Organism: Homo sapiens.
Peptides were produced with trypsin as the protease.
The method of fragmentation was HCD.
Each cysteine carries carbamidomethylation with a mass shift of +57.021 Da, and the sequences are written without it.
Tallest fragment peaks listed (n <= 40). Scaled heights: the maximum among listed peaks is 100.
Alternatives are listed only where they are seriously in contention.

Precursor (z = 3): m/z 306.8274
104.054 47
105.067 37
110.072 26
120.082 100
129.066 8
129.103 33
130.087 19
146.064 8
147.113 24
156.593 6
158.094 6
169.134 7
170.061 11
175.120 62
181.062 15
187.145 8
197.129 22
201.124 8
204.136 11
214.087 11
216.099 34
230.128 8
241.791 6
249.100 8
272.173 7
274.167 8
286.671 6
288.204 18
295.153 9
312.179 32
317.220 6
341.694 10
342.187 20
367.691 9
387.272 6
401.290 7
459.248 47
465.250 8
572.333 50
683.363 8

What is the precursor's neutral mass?
917.460 Da, which is the difference m/z − 1.00728 multiplied by 3.

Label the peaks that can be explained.
104.054	Imm-M
110.072	Imm-H
120.082	Imm-F
156.593	y2 2+
158.094	y1-NH3
175.120	y1
216.099	int(SQ)
230.128	y3 2+
286.671	y4 2+
295.153	y2-NH3
312.179	y2
342.187	y5-NH3 2+
459.248	y3
572.333	y4
683.363	y5-NH3

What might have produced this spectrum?
1) MSQLFHR | 0.95

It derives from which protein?
E3 ubiquitin-protein ligase TRIP12 (TRIP12, Q14669), residues 423 to 429.

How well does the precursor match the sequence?
From the calculated m/z, 306.8253, an error of +6.8 ppm follows.